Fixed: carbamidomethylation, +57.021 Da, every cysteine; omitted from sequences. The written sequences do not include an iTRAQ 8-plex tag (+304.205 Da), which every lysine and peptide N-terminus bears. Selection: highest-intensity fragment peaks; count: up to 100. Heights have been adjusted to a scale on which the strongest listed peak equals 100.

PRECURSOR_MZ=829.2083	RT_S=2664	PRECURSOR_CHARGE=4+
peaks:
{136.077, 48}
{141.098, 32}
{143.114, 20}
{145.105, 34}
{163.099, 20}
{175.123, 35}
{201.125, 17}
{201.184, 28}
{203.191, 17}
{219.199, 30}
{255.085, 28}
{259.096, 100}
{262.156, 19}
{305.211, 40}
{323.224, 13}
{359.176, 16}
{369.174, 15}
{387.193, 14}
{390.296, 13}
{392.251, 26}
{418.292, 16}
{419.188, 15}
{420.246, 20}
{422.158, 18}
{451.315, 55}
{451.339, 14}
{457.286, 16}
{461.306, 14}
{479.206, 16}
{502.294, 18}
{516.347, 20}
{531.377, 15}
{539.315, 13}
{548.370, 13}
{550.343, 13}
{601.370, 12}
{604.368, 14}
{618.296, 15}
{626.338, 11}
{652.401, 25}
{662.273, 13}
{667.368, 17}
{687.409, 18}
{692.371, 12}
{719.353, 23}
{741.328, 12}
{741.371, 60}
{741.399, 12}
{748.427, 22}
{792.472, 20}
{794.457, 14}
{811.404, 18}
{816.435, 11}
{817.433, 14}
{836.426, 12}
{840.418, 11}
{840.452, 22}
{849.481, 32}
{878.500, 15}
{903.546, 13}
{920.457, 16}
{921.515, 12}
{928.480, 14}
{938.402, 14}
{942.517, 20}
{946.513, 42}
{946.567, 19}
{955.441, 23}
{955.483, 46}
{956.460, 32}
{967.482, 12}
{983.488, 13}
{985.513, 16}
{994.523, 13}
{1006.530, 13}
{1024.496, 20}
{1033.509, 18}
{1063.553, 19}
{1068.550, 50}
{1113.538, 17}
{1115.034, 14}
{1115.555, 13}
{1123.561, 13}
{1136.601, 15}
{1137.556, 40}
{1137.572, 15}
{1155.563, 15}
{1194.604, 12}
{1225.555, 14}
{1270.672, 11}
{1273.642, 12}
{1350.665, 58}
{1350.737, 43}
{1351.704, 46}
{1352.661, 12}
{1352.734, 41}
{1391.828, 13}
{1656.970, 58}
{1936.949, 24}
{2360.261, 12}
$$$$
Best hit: SFSDVDISFQTKPGSYPTFVLVDR
Est. probability: 99%
Mods: only the fixed ones
Precursor mass error: +16.6 ppm
Intensity explained: 21%
Backbone bonds with an ion: 13 of 23
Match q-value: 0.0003
Observed mass: 3312.804 Da
Residues the ladder does not order: F9-Q10, T11-P17, L21-R24
Fragment annotation:
741.371  b4
1068.550  b7
136.077  imm Y
955.483  b6
305.211  tag ion
849.481  y7
392.251  b1
748.427  y6
840.452  b5
942.517  y14++
502.294  y4
1137.572  b8-H2O
1155.563  b8
539.315  b2
601.370  y5
626.338  b3

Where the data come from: Species sampled: Arachis hypogaea. Sample details: run type: fraction series; material: shell; extract: high-pH reversed-phase peptide fraction; itraq channels: mixed treatment conditions. Protease used: trypsin. Note that the instrument was TripleTOF 5600.